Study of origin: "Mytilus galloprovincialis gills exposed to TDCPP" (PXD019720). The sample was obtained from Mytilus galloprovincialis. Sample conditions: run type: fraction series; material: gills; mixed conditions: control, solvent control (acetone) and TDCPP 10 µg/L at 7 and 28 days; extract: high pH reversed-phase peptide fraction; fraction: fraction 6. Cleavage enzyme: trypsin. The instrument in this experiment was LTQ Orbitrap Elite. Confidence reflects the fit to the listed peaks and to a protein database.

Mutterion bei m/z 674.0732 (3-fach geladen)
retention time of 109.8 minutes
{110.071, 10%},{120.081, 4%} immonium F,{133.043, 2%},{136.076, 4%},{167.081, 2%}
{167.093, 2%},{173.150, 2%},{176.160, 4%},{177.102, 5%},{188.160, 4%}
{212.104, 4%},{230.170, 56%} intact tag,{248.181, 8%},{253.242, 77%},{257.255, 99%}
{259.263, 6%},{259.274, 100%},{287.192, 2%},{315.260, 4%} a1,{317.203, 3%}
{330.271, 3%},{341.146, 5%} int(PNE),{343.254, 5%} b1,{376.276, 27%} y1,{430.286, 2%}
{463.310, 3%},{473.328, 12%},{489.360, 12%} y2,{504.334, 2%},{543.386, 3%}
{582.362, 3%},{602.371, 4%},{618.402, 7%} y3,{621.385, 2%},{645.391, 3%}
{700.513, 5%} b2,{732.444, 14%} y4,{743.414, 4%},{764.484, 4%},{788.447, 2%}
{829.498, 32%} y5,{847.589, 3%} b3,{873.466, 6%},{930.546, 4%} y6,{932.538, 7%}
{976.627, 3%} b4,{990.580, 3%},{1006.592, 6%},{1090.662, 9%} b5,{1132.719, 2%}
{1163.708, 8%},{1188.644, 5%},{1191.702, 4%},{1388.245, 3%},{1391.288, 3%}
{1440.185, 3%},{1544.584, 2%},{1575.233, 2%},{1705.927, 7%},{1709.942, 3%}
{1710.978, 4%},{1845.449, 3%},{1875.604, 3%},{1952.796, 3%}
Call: (+229.16)-IK(+229.16)FENTPNELK(+229.16) [0.99]
PTMs: a TMT 6/10/11-plex tag on the N-terminus, a TMT 6/10/11-plex tag on K2 and a TMT 6/10/11-plex tag on K11 | Chemical formula: C84[13C]12H157N18[15N]3O25 | Theoretical neutral mass: 2019.1973 Da | Precursor mass error: +0.2 ppm | Cleavages seen: 10 of 10 | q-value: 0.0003 | Neutral mass: 2019.198 Da